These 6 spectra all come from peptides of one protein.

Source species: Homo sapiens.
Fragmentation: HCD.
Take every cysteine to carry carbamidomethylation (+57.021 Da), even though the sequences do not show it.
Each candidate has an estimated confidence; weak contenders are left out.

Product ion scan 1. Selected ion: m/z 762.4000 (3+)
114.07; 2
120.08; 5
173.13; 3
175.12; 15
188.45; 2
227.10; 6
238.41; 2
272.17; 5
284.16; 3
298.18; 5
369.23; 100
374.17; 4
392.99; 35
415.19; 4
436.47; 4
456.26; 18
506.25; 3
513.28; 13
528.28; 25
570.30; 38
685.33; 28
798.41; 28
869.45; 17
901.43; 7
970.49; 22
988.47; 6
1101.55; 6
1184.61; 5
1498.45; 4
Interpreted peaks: 175.12 -> y1 +R, 272.17 -> y2 +P, 369.23 -> y3 +P, 456.26 -> y4 +S, 513.28 -> y5 +G, 570.30 -> y6 +G, 685.33 -> y7 +D, 798.41 -> y8 +L, 869.45 -> y9 +A, 970.49 -> y10 +T, 1184.61 -> y12 +TL, 415.19 -> b3 +REE, 528.28 -> b4 +I, 988.47 -> b8, 1101.55 -> b9 +L, 227.10 -> int(PE), 374.17 -> int(PEF), 120.08 -> immonium F
Candidates:
#1 REEIPEFSLTLTALDGGSPPR | 99%

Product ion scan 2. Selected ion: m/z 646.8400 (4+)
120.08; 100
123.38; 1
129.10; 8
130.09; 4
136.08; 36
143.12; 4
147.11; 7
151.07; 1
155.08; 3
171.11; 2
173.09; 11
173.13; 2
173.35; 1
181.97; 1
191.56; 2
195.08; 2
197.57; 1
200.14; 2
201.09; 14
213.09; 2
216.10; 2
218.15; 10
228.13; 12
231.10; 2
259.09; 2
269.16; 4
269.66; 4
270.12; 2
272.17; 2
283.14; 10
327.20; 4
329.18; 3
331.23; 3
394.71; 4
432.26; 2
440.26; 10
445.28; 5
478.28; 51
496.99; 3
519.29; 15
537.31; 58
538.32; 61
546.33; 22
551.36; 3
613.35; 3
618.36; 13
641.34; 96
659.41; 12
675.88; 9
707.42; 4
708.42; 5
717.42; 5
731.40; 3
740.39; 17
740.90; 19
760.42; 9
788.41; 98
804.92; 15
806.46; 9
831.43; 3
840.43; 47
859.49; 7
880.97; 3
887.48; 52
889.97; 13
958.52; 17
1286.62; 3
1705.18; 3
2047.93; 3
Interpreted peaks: 147.11 -> y1 +K, 218.15 -> y2 +A, 331.23 -> y3 +L, 445.28 -> y4 +N, 546.33 -> y5 +T, 659.41 -> y6 +L, 675.88 -> y12++, 740.39 -> y13++ +E, 804.92 -> y14++ +E, 840.43 -> y15++ +A, 889.97 -> y16++ +V, 129.10 -> y1-H2O, 130.09 -> y1-NH3, 200.14 -> y2-H2O, 731.40 -> y13-H2O++, 831.43 -> y15-H2O++, 880.97 -> y16-H2O++, 478.28 -> b4-H2O, 641.34 -> b5-H2O, 788.41 -> b6-H2O, 394.71 -> b6-H2O++, 887.48 -> b7-H2O, 958.52 -> b8-H2O, 143.12 -> int(VA-CO), 171.11 -> int(VA), 173.09 -> int(AE-CO), 201.09 -> int(AE), 213.09 -> int(ET-H2O), 216.10 -> int(TN), 228.13 -> int(NL), 231.10 -> int(ET), 259.09 -> int(EE), 329.18 -> int(LTN), 120.08 -> immonium F, 136.08 -> immonium Y, 740.90 -> y13++ isotope
Candidates:
#1 EPLRYFVAEETERGTFLTNLAK | 99%

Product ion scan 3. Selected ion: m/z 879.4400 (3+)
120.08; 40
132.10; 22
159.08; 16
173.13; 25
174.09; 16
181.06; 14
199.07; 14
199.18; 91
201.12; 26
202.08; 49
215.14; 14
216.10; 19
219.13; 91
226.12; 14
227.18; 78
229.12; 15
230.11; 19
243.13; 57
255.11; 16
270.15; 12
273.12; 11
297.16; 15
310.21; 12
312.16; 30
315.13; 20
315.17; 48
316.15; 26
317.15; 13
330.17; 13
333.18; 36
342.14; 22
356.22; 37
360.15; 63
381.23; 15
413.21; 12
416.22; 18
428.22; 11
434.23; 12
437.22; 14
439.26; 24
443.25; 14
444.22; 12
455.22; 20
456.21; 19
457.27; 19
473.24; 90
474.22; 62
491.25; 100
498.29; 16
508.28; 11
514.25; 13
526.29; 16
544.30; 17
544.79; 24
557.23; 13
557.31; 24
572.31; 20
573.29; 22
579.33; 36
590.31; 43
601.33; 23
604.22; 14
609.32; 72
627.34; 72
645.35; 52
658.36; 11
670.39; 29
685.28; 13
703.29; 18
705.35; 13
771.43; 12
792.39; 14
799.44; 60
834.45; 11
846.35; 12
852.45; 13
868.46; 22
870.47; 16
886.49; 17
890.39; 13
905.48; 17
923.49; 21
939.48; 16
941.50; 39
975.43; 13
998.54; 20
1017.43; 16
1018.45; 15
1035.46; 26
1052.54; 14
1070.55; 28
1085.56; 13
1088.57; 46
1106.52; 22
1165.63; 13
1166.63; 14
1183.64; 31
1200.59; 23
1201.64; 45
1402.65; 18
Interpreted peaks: 132.10 -> y1 +L, 219.13 -> y2 +S, 333.18 -> y3 +N, 434.23 -> y4 +T, 491.25 -> y5 +G, 590.31 -> y6 +V, 705.35 -> y7 +D, 792.39 -> y8 +S, 1035.46 -> y10 +QD, 227.18 -> b2 +IL, 356.22 -> b3 +E, 443.25 -> b4 +S, 544.30 -> b5 +T, 645.35 -> b6 +T, 870.47 -> b9 +PGA, 941.50 -> b10 +A, 1088.57 -> b11 +F, 1201.64 -> b12 +L, 201.12 -> y2-H2O, 315.17 -> y3-H2O, 316.15 -> y3-NH3, 416.22 -> y4-H2O, 473.24 -> y5-H2O, 474.22 -> y5-NH3, 572.31 -> y6-H2O, 573.29 -> y6-NH3, 890.39 -> y9-NH3, 1018.45 -> y10-NH3, 526.29 -> b5-H2O, 627.34 -> b6-H2O, 852.45 -> b9-H2O, 923.49 -> b10-H2O, 1070.55 -> b11-H2O, 1183.64 -> b12-H2O, 199.18 -> a2, 159.08 -> int(SA), 174.09 -> int(NS-CO), 202.08 -> int(NS), 215.14 -> int(LE-CO), 216.10 -> int(TN), 226.12 -> int(PGA), 243.13 -> int(LE), 255.11 -> int(GTN-H2O), 273.12 -> int(GTN), 297.16 -> int(PGAA), 312.16 -> int(LES-H2O), 315.13 -> int(AQD), 330.17 -> int(LES), 360.15 -> int(GTNS), 444.22 -> int(PGAAF), 557.31 -> int(PGAAFL), 120.08 -> immonium F
Candidates:
#1 ILESTTPGAAFLLESAQDSDVGTNSL | 90%

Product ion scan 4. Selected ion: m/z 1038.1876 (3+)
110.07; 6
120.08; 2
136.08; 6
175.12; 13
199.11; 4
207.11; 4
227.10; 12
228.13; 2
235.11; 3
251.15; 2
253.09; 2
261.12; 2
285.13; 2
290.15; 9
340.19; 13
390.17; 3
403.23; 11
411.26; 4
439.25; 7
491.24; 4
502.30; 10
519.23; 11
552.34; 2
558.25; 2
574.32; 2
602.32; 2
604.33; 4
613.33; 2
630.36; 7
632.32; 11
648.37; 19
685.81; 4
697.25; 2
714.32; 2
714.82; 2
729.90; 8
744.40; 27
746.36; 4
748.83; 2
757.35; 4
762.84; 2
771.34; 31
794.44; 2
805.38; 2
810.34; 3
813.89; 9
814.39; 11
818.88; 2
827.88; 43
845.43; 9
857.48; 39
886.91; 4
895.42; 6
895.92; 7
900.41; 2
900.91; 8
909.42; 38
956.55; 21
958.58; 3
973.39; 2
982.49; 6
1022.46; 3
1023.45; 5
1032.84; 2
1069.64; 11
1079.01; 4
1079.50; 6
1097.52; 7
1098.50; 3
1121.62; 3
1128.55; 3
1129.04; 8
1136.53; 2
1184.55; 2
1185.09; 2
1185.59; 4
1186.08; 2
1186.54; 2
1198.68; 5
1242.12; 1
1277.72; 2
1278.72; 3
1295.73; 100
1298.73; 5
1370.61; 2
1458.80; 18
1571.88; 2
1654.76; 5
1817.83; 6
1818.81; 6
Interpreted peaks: 175.12 -> y1 +R, 290.15 -> y2 +D, 403.23 -> y3 +L, 502.30 -> y4 +V, 630.36 -> y5 +Q, 744.40 -> y6 +N, 857.48 -> y7 +L, 956.55 -> y8 +V, 1069.64 -> y9 +L, 1198.68 -> y10 +E, 1295.73 -> y11 +P, 648.37 -> y11++, 1458.80 -> y12 +Y, 729.90 -> y12++, 1571.88 -> y13 +I, 235.11 -> b2 +AY, 519.23 -> b4 +FH, 632.32 -> b5 +I, 746.36 -> b6 +N, 845.43 -> b7 +V, 982.49 -> b8 +H, 1097.52 -> b9 +D, 1184.55 -> b10 +S, 1370.61 -> b12 +GE, 685.81 -> b12++, 714.32 -> b13++ +G, 771.34 -> b14++ +N, 1654.76 -> b15 +I, 827.88 -> b15++, 1817.83 -> b16 +Y, 909.42 -> b16++, 1022.46 -> b18++ +PE, 1079.01 -> b19++ +L, 1185.09 -> b21++ +VL, 613.33 -> y5-NH3, 1277.72 -> y11-H2O, 1278.72 -> y11-NH3, 1079.50 -> b9-H2O, 762.84 -> b14-NH3++, 818.88 -> b15-H2O++, 900.41 -> b16-H2O++, 900.91 -> b16-NH3++, 207.11 -> a2, 491.24 -> a4, 604.33 -> a5, 199.11 -> int(PE-CO), 227.10 -> int(PE), 228.13 -> int(IN), 251.15 -> int(HI), 253.09 -> int(HD), 261.12 -> int(YP), 285.13 -> int(FH), 340.19 -> int(PEL), 390.17 -> int(YPE), 439.25 -> int(PELV), 552.34 -> int(PELVL), 110.07 -> immonium H, 120.08 -> immonium F, 136.08 -> immonium Y, 714.82 -> b13++ isotope, 1185.59 -> b21++ isotope
Candidates:
#1 AYFHINVHDSGEGNIYPELVLNQVLDR | 99%

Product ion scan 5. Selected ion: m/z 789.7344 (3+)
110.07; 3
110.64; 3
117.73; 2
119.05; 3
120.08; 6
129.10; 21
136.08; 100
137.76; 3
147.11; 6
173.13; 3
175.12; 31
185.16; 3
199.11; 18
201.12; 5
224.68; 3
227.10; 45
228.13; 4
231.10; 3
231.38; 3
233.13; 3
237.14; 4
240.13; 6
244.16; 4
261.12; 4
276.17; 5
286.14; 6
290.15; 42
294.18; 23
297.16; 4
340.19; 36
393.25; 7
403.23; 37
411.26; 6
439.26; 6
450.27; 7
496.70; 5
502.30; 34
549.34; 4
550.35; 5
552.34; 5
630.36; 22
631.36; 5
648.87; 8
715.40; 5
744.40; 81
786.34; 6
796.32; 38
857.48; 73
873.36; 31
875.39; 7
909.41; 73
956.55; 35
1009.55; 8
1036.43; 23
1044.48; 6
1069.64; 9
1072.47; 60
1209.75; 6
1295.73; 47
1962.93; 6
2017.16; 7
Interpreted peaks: 175.12 -> y1 +R, 290.15 -> y2 +D, 403.23 -> y3 +L, 502.30 -> y4 +V, 630.36 -> y5 +Q, 744.40 -> y6 +N, 857.48 -> y7 +L, 956.55 -> y8 +V, 1069.64 -> y9 +L, 1295.73 -> y11 +PE, 237.14 -> b2 +VH, 796.32 -> b8, 909.41 -> b9 +I, 1072.47 -> b10 +Y, 1044.48 -> a10, 199.11 -> int(PE-CO), 227.10 -> int(PE), 228.13 -> int(NI), 233.13 -> int(YP-CO), 261.12 -> int(YP), 340.19 -> int(PEL), 439.26 -> int(PELV), 552.34 -> int(PELVL), 110.07 -> immonium H, 136.08 -> immonium Y
Candidates:
#1 VHDSGEGNIYPELVLNQVLDR | 99%

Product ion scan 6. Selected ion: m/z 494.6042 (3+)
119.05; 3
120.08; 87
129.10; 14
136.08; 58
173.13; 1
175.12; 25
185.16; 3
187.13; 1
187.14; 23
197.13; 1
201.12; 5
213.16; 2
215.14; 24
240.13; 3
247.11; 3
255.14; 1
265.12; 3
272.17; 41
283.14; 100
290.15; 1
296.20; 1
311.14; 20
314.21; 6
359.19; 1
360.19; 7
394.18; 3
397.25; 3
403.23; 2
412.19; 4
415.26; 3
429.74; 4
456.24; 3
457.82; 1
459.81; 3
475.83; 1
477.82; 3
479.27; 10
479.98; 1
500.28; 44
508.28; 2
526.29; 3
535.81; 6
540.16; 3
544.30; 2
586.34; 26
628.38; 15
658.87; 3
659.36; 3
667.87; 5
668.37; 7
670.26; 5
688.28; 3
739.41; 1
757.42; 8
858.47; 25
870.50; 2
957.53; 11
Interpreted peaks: 175.12 -> y1 +R, 290.15 -> y2 +D, 403.23 -> y3 +L, 500.28 -> y4 +P, 628.38 -> y5 +K, 757.42 -> y6 +E, 858.47 -> y7 +T, 429.74 -> y7++, 957.53 -> y8 +V, 479.27 -> y8++, 535.81 -> y9++ +L, 586.34 -> y10++ +T, 667.87 -> y11++ +Y, 311.14 -> b2 +FY, 412.19 -> b3 +T, 739.41 -> y6-H2O, 658.87 -> y11-H2O++, 394.18 -> b3-H2O, 283.14 -> a2, 173.13 -> int(VT-CO), 185.16 -> int(LV-CO), 187.14 -> int(TL-CO), 197.13 -> int(TL-H2O), 201.12 -> int(VT), 213.16 -> int(LV), 215.14 -> int(TL), 247.11 -> int(YT-H2O), 265.12 -> int(YT), 296.20 -> int(TLV-H2O), 314.21 -> int(TLV), 359.19 -> int(TEK), 415.26 -> int(TLVT), 120.08 -> immonium F, 136.08 -> immonium Y, 659.36 -> y11-H2O++ isotope, 668.37 -> y11++ isotope
Candidates:
#1 FYTLVTEKPLDR | 99%

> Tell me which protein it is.
Protocadherin beta-7 (PCDHB7, Q9Y5E2).

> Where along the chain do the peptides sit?
EPLRYFVAEETERGTFLTNLAK (29-50), ILESTTPGAAFLLESAQDSDVGTNSL (142-167), AYFHINVHDSGEGNIYPELVLNQVLDR (176-202), VHDSGEGNIYPELVLNQVLDR (182-202), REEIPEFSLTLTALDGGSPPR (202-222), FYTLVTEKPLDR (400-411).

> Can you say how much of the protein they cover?
107 of 793 residues (13%).